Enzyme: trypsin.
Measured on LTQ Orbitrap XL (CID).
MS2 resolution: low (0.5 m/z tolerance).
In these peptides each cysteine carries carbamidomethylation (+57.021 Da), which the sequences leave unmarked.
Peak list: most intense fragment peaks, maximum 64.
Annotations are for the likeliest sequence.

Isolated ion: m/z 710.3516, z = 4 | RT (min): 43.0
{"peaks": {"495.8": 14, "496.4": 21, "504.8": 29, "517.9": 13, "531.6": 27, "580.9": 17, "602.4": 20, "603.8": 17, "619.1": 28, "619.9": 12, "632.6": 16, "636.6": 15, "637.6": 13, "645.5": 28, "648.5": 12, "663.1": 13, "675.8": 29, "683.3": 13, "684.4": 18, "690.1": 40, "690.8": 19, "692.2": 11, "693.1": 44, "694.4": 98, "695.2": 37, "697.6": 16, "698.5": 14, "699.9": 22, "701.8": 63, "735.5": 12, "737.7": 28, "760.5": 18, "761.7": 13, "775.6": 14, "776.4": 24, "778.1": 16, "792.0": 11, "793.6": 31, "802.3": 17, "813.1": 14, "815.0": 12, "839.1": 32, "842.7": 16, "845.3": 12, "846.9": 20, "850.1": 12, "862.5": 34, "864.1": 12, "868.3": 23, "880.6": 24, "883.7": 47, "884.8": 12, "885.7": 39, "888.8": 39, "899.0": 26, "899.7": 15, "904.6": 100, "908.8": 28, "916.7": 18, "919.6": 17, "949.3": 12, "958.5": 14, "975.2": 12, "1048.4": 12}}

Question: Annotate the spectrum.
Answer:
ion	m/z
y_6	760.5
y_12(2+)	701.8
y_13(2+) +A	737.7
y_16(2+) +GHE	899.0
b_12(2+)	683.3
b_14(2+) +AL	775.6
b_16(2+) +PL	880.6
b_24(3+)	888.8

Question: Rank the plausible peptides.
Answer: KGDTFSCM[Oxidation]VGHEALPLAFTQKTIDR (99%)

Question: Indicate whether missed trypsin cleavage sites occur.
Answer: 2, located after K1 and K21.